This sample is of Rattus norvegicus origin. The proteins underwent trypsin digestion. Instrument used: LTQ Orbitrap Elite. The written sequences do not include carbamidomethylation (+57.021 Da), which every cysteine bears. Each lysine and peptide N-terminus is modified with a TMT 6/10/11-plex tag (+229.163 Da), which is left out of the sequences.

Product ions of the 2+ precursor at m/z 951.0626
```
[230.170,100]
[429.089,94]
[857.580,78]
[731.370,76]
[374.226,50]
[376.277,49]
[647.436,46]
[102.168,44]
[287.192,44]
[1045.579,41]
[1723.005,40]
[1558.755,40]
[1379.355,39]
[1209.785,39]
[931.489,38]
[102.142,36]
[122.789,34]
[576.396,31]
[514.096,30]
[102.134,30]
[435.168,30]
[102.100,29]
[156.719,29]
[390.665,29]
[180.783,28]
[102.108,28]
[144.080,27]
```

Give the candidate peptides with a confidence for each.
GSPMEISLPIALSK
Chance of being right: 99%

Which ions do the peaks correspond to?
230.170: intact tag, 857.580: y6, 731.370: b5, 374.226: b2, 376.277: y1, 647.436: y4, 287.192: b1, 931.489: b7, 576.396: y3

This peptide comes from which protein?
Leukotriene A-4 hydrolase (Lta4h, P30349), residues 84 to 97.

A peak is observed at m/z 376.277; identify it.
m/z 376.277 is due to y1, that is, the last residue (K), charge 1+.